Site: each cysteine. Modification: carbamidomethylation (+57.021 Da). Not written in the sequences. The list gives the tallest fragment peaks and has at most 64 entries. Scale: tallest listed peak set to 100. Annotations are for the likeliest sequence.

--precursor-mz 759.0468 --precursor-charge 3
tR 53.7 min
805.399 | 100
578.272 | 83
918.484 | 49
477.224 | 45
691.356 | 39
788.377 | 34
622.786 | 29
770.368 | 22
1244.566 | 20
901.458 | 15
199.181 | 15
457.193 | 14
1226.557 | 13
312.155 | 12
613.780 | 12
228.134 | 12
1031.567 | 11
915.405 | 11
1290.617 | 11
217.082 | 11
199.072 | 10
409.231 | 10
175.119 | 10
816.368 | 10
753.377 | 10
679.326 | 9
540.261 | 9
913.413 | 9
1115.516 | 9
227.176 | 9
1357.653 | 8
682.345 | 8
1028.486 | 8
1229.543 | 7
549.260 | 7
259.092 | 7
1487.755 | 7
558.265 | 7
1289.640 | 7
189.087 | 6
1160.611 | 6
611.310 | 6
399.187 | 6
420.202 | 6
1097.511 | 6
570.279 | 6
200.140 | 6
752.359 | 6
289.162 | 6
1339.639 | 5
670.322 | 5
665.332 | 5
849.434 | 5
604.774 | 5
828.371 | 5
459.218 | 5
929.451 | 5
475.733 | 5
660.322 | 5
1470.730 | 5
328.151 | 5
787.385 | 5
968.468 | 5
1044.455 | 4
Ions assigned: 175.119 [y1 +R]; 289.162 [y2 +N]; 420.202 [y3 +M]; 477.224 [y4 +G]; 578.272 [y5 +T]; 691.356 [y6 +L]; 805.399 [y7 +N]; 918.484 [y8 +L]; 1031.567 [y9 +L]; 1160.611 [y10 +E]; 1487.755 [y13 +PTE]; 217.082 [b2 +ES]; 660.322 [b6]; 788.377 [b7 +Q]; 1115.516 [b10 +PTE]; 558.265 [b10^2]; 1244.566 [b11 +E]; 622.786 [b11^2]; 1357.653 [b12 +L]; 679.326 [b12^2]; 1470.730 [b13 +L]; 849.434 [b15^2 +NL]; 459.218 [y4-H2O]; 787.385 [y7-H2O]; 901.458 [y8-NH3]; 199.072 [b2-H2O]; 312.155 [b3-H2O]; 399.187 [b4-H2O]; 770.368 [b7-H2O]; 968.468 [b9-H2O]; 1097.511 [b10-H2O]; 549.260 [b10-H2O^2]; 1226.557 [b11-H2O]; 613.780 [b11-H2O^2]; 1339.639 [b12-H2O]; 670.322 [b12-H2O^2]; 189.087 [a2]; 753.377 [precursor-NH3^3]; 199.181 [internal-LL-CO]; 200.140 [internal-LN-CO]; 227.176 [internal-LL]; 228.134 [internal-LN]; 259.092 [internal-EE]; 328.151 [internal-PTE]; 457.193 [internal-PTEE]; 570.279 [internal-PTEEL]
Match: ESLSDKQPTEELLNLTGMNR [99%]
Molecular formula: C94H159N27O36S; Monoisotopic mass: 2274.1162 Da; Mass error: +1.1 ppm; Explained intensity: 85%; Backbone bonds with an ion: 13 of 19; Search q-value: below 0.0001; From protein: Transcription termination/antitermination protein NusA (nusA, A0A6L9JKR9); Species: Photorhabdus laumondii; Observed mass: 2274.119 Da; Order not shown by the fragments: E1-S2, L3-K6, P8-E10

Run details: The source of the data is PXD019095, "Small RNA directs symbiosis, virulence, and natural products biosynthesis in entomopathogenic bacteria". Sample: Photorhabdus laumondii. Digestion protease: trypsin. The peptides were measured on Q Exactive.